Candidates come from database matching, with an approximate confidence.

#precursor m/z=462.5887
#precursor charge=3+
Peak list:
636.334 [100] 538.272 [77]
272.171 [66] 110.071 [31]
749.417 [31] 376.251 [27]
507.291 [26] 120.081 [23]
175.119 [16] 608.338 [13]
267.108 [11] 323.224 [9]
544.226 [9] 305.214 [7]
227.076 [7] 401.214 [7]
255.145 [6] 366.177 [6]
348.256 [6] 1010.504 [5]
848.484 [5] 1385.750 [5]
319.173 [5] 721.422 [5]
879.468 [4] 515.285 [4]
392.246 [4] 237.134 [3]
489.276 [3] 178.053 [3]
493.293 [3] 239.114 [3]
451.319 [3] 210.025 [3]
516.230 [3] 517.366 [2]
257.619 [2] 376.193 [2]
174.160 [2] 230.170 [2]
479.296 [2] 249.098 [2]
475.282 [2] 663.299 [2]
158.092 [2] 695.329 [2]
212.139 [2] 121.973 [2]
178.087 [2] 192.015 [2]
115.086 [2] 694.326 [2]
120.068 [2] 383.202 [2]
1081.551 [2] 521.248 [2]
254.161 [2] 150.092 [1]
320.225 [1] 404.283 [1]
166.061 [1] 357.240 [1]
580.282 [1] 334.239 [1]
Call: (+304.21)-AMEIVHEPR - 0.99
Modifications: a TMTpro tag on the N-terminus
Chemical formula: C54[13C]7H101N15[15N]2O17S
Theoretical neutral mass: 1384.7458 Da
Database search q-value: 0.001
Neutral mass: 1384.744 Da
Matched peaks:
  110.071 imm(H)
  158.092 y1-NH3
  175.119 y1
  237.134 int(VH)
  239.114 int(HE-CO)
  249.098 int(HE-H2O)
  254.161 y2-H2O
  255.145 y2-NH3
  267.108 int(HE)
  272.171 y2
  305.214 cleaved tag
  319.173 y5^2
  348.256 a1
  366.177 int(VHE)
  376.251 b1
  383.202 y3-H2O
  401.214 y3
  479.296 a2
  489.276 b2-H2O
  507.291 b2
  521.248 y4-NH3
  538.272 y4
  608.338 a3
  636.334 b3
  721.422 a4
  749.417 b4
  848.484 b5
  879.468 y7
  1010.504 y8
  1385.750 precursor

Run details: The digestion used trypsin. Instrument for these spectra: Orbitrap Exploris 480. The software merged each recognised isotope cluster into one peak at charge 1.